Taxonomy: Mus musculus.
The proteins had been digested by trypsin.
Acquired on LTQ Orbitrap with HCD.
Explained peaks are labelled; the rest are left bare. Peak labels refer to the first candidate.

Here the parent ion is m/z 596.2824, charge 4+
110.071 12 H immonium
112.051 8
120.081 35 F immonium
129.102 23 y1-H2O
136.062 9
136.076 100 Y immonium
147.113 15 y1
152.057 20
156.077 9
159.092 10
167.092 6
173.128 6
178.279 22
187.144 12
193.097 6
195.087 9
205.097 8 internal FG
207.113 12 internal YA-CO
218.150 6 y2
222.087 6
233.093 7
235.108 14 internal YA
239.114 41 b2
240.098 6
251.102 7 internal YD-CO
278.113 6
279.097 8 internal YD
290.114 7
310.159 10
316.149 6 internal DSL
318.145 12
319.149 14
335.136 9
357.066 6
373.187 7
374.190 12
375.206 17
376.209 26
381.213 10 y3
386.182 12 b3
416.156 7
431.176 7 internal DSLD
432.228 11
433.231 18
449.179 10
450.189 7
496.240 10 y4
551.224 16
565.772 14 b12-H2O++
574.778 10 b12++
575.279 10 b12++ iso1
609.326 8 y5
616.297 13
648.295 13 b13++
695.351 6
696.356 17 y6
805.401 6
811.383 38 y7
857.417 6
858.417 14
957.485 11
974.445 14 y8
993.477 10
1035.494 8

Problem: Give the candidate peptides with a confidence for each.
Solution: THFGGGKTTGFGM(ox)IYDSLDYAK, 99%

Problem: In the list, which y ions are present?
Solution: y1, y2, y3, y4, y5, y6, y7 and y8.